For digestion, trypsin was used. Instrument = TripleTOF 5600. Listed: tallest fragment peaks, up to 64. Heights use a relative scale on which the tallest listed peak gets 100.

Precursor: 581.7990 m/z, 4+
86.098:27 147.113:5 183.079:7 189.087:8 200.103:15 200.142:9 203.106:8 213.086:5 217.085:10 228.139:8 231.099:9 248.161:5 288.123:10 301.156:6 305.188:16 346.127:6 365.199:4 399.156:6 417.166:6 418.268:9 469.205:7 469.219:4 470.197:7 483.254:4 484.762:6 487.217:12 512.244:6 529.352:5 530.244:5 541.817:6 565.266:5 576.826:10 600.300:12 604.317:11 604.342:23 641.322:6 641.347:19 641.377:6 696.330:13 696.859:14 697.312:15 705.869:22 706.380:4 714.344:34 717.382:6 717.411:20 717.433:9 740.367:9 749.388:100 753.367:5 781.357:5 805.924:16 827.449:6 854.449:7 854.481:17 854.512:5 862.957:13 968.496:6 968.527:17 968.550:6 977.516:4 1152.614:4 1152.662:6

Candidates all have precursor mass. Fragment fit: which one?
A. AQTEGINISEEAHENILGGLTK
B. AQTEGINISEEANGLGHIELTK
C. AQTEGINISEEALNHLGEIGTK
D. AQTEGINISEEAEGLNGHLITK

Best fit: C
b and y ions matched: 15 for A, 14 for B, 19 for C and 14 for D.

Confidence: very strong, 99%
Peaks accounted for: y_1+ at 147.11 | y_2+ at 248.16 | y_4+ at 418.27 | y_6+ at 604.34 | y_7+ at 717.41 | y_8+ at 854.48 | y_9+ at 968.53 | y_9++ at 484.76 | y_11++ at 576.83 | y_12++ at 641.35 | y_13++ at 705.87 | y_14++ at 749.39 | y_15++ at 805.92 | y_16++ at 862.96 | b_2+ at 200.10 | b_3+ at 301.16 | b_5+ at 487.22 | b_6+ at 600.30 | b_7+ at 714.34 | y_13-H2O++ at 696.86 | y_14-H2O++ at 740.37 | b_2-NH3+ at 183.08 | b_5-H2O+ at 469.21 | b_5-NH3+ at 470.20 | b_7-H2O+ at 696.33 | b_7-NH3+ at 697.31 | internal SE-CO at 189.09 | internal TE-H2O at 213.09 | internal SE at 217.09 | internal TE at 231.10 | internal TEG at 288.12 | internal SEE at 346.13 | internal SEEA at 417.17 | imm(L/I) at 86.10